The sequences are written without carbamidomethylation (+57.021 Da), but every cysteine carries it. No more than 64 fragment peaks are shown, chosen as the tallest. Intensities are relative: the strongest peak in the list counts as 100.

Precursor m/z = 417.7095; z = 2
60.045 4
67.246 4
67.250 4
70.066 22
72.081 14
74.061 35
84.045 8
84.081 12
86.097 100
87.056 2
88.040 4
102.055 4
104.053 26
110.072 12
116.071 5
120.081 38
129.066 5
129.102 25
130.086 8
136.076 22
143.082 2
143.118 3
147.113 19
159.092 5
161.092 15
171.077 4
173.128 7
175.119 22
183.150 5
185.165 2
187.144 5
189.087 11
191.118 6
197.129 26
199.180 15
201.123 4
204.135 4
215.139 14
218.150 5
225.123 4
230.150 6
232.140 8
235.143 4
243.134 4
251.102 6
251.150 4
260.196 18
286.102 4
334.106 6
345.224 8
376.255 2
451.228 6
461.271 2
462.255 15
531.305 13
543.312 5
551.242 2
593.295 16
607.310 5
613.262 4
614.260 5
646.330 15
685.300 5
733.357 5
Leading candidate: TSDWIGR (99%)
Monoisotopic mass: 833.4032 Da | Matched intensity: 36% | Cleavages seen: 6 of 6 | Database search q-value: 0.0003 | Source protein: phosphoinositide 5-phosphatase (NEZAVI_LOCUS11774, A0A9P0HK21) | Position in protein: 756-762 | Observed mass: 833.404 Da | Residues the ladder does not order: none
Assigned peaks:
175.12 → y(1)
232.14 → y(2)
345.22 → y(3)
531.31 → y(4)
646.33 → y(5)
733.36 → y(6)
189.09 → b(2)
171.08 → b(2)-H2O
286.10 → b(3)-H2O
74.06 → a(1)
161.09 → a(2)
60.05 → Imm-S
86.10 → Imm-L/I
88.04 → Imm-D
159.09 → Imm-W

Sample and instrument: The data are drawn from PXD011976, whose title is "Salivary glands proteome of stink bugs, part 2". Material from Nezara viridula was analysed. Cleaved with trypsin. MS instrument: Q Exactive Plus.